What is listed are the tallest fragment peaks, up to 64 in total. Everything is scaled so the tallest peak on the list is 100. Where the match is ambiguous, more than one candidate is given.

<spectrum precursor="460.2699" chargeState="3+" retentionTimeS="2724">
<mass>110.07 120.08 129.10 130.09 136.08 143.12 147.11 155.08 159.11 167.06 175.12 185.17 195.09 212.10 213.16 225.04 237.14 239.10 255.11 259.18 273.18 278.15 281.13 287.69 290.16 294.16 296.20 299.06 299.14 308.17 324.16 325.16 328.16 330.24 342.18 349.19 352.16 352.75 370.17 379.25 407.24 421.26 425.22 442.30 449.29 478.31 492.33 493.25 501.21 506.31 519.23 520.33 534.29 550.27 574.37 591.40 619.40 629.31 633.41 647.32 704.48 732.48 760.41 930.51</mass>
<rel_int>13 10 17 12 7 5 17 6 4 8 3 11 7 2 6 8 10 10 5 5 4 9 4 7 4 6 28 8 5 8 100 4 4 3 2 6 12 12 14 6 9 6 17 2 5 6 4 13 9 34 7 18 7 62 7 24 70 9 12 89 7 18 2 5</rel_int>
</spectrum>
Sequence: LVVHGLLPGGSAMK (confidence 99%)
PTMs: none | Formula: C62H107N17O16S | Calculated monoisotopic mass: 1377.7802 Da | Matched intensity: 73% | Bond coverage: 11 of 13 | Source protein: Protein inturned (INTU, Q9ULD6) | Location: 208-221 | Protein's organism: Homo sapiens | Observed mass: 1377.788 Da
Peak annotations:
147.11  y1
278.15  y2
349.19  y3
493.25  y5
550.27  y6
647.32  y7
324.16  y7^2
760.41  y8
930.51  y10
534.29  y11^2
213.16  b2
449.29  b4
506.31  b5
619.40  b6
732.48  b7
129.10  y1-H2O
130.09  y1-NH3
629.31  y7-H2O
185.17  a2
478.31  a5
591.40  a6
704.48  a7
155.08  PG internal
195.09  HG internal
212.10  PGG internal
237.14  VH internal
294.16  VHG internal
299.14  PGGS internal
308.17  HGL internal
370.17  PGGSA internal
407.24  VHGL internal
421.26  HGLL internal
501.21  PGGSAM internal
110.07  immonium H

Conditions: The sample material stems from Homo sapiens. For digestion, trypsin was used. Peptides were fragmented with HCD.